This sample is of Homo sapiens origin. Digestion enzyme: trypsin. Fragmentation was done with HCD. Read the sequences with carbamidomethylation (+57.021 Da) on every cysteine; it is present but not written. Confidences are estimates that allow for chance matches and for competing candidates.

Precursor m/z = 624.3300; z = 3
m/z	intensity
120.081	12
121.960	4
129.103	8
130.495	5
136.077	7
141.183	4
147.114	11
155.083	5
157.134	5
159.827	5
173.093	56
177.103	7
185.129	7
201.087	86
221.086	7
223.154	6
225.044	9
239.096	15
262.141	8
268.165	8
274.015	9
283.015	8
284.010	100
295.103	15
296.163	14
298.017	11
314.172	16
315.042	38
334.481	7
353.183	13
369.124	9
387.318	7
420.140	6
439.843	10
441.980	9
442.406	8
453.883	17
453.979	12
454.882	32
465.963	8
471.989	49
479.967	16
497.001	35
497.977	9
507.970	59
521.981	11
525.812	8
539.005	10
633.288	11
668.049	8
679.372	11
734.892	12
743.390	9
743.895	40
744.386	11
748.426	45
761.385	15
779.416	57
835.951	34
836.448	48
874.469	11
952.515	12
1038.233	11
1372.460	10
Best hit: AELAELEQLIKDQQDK
Assignment confidence: near certain
Not ruled out: none in contention
Elemental formula: C80H135N21O30
Error: -0.1 ppm
Bond coverage: 9 of 15
Protein: TRAF3-interacting protein 1 (TRAF3IP1, Q8TDR0)
Position in protein: 648-663
Organism: Homo sapiens
Neutral mass: 1869.968 Da
Order not shown by the fragments: A1-E2, L6-L9, D12-Q14
Assignments:
120.081	12	n/a
121.960	4	n/a
129.103	8	y(1)-H2O
130.495	5	n/a
136.077	7	n/a
141.183	4	n/a
147.114	11	y(1)
155.083	5	n/a
157.134	5	n/a
159.827	5	n/a
173.093	56	a(2)
177.103	7	n/a
185.129	7	n/a
201.087	86	b(2)
221.086	7	n/a
223.154	6	n/a
225.044	9	n/a
239.096	15	n/a
262.141	8	y(2)
268.165	8	n/a
274.015	9	n/a
283.015	8	n/a
284.010	100	n/a
295.103	15	n/a
296.163	14	b(3)-H2O
298.017	11	n/a
314.172	16	b(3)
315.042	38	n/a
334.481	7	n/a
353.183	13	n/a
369.124	9	n/a
387.318	7	n/a
420.140	6	n/a
439.843	10	n/a
441.980	9	n/a
442.406	8	n/a
453.883	17	n/a
453.979	12	n/a
454.882	32	n/a
465.963	8	n/a
471.989	49	n/a
479.967	16	n/a
497.001	35	n/a
497.977	9	n/a
507.970	59	n/a
521.981	11	n/a
525.812	8	n/a
539.005	10	n/a
633.288	11	y(5)
668.049	8	n/a
679.372	11	y(11) 2+
734.892	12	y(12)-H2O 2+
743.390	9	n/a
743.895	40	y(12) 2+
744.386	11	n/a
748.426	45	n/a
761.385	15	y(6)
779.416	57	y(13) 2+
835.951	34	y(14) 2+
836.448	48	y(14) 2+ isotope
874.469	11	y(7)
952.515	12	n/a
1038.233	11	n/a
1372.460	10	n/a